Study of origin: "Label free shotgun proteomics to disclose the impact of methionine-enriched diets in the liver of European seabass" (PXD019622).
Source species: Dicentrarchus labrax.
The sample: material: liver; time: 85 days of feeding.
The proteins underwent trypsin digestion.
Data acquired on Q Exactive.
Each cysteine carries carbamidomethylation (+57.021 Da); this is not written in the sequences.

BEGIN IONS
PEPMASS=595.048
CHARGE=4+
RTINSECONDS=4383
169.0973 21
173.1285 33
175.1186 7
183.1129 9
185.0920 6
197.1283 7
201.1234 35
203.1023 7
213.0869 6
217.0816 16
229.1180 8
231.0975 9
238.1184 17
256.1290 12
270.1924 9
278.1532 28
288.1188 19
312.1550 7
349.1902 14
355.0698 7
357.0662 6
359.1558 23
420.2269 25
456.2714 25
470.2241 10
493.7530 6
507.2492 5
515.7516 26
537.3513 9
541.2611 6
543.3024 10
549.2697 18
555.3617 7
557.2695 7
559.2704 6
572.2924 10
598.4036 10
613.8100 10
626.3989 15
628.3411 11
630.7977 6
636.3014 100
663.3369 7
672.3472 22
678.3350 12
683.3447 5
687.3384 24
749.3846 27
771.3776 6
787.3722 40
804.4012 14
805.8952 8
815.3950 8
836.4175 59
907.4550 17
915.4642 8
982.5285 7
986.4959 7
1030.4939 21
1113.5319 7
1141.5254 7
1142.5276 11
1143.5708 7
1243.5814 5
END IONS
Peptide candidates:
  RIWSEDKDITEPASLSEAAMK - 0.99
Mods: none | Intensity explained: 79% | Cleavages seen: 17 of 20 | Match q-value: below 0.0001 | Observed mass: 2376.163 Da
Peak identities:
278.1532 → y2
349.1902 → y3
420.2269 → y4
549.2697 → y5
636.3014 → y6
749.3846 → y7
836.4175 → y8
907.4550 → y9
270.1924 → b2
456.2714 → b3
543.3024 → b4
672.3472 → b5
787.3722 → b6
915.4642 → b7
1030.4939 → b8
515.7516 → b8++
1143.5708 → b9
572.2924 → b9++
687.3384 → b11++
771.3776 → b13++
986.4959 → y10-H2O
493.7530 → y10-H2O++
613.8100 → b10-H2O++
678.3350 → b11-H2O++
805.8952 → b14-H2O++
169.0973 → internal PA
173.1285 → internal SL-CO
183.1129 → internal SL-H2O
201.1234 → internal SL
203.1023 → internal TE-CO
213.0869 → internal TE-H2O
217.0816 → internal SE
229.1180 → internal DI
231.0975 → internal TE
238.1184 → internal PAS-H2O
256.1290 → internal PAS
288.1188 → internal SEA
359.1558 → internal DKD